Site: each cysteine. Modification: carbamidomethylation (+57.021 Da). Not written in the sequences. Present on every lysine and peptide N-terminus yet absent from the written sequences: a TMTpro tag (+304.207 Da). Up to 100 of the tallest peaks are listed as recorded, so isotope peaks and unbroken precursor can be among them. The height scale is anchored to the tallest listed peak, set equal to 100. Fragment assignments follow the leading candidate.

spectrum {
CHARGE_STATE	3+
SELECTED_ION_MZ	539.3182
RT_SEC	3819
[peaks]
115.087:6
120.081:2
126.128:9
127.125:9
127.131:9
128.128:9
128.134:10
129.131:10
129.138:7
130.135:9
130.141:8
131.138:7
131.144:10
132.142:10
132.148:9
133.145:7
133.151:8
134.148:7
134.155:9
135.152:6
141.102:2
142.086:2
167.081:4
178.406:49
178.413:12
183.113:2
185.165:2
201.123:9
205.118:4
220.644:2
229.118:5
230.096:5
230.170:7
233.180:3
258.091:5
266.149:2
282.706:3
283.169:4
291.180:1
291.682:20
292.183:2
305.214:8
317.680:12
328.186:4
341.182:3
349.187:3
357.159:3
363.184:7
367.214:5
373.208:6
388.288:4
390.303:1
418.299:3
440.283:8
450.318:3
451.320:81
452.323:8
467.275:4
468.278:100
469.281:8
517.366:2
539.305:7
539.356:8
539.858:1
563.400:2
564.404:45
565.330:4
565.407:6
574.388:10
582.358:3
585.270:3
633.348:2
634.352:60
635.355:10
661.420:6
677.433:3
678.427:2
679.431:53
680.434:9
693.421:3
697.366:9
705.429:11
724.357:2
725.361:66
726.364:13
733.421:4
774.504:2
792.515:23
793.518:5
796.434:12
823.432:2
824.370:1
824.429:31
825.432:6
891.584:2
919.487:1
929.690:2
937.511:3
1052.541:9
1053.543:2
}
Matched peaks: 451.32 [y1 +K] | 564.40 [y2 +L] | 282.71 [y2++] | 679.43 [y3 +D] | 792.52 [y4 +L] | 891.58 [y5 +V] | 468.28 [b1 +Y] | 565.33 [b2 +P] | 725.36 [b3 +C] | 824.43 [b4 +V] | 937.51 [b5 +L] | 1052.54 [b6 +D] | 661.42 [y3-H2O] | 774.50 [y4-H2O] | 440.28 [a1] | 697.37 [a3] | 796.43 [a4] | 201.12 [LD-CO internal] | 229.12 [LD internal] | 230.10 [PC-CO internal] | 258.09 [PC internal] | 328.19 [VLD internal] | 357.16 [PCV internal] | 585.27 [PCVLD internal] | 305.21 [cleaved tag] | 126.13 [tag reporter] | 127.13 [tag reporter] | 127.13 [tag reporter] | 128.13 [tag reporter] | 128.13 [tag reporter] | 129.13 [tag reporter] | 129.14 [tag reporter] | 130.14 [tag reporter] | 130.14 [tag reporter] | 131.14 [tag reporter] | 131.14 [tag reporter] | 132.14 [tag reporter] | 132.15 [tag reporter] | 133.15 [tag reporter] | 133.15 [tag reporter] | 134.15 [tag reporter] | 134.16 [tag reporter] | 135.15 [tag reporter] | 452.32 [y1 M+1] | 469.28 [b1 M+1] | 565.41 [y2 M+1] | 680.43 [y3 M+1] | 726.36 [b3 M+1] | 793.52 [y4 M+1] | 825.43 [b4 M+1] | 1053.54 [b6 M+1]
Rank 1: YPCVLDLK - very strong
Modifications: only the fixed ones
Elemental formula: C62[13C]14H124N12[15N]4O19S
Precursor error: +1.7 ppm
Backbone bonds with an ion: 7 of 7
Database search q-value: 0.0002
Protein: Inositol hexakisphosphate kinase 1 (IP6K1, Q92551)
Protein positions: 219-226
Taxon: Homo sapiens
Neutral mass: 1614.933 Da
Order not shown by the fragments: none

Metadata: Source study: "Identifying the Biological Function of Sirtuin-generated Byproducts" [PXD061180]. The biological source of the sample is Homo sapiens. Proteins were digested with trypsin. Mass spectrometer Orbitrap Fusion Lumos, fragmentation HCD.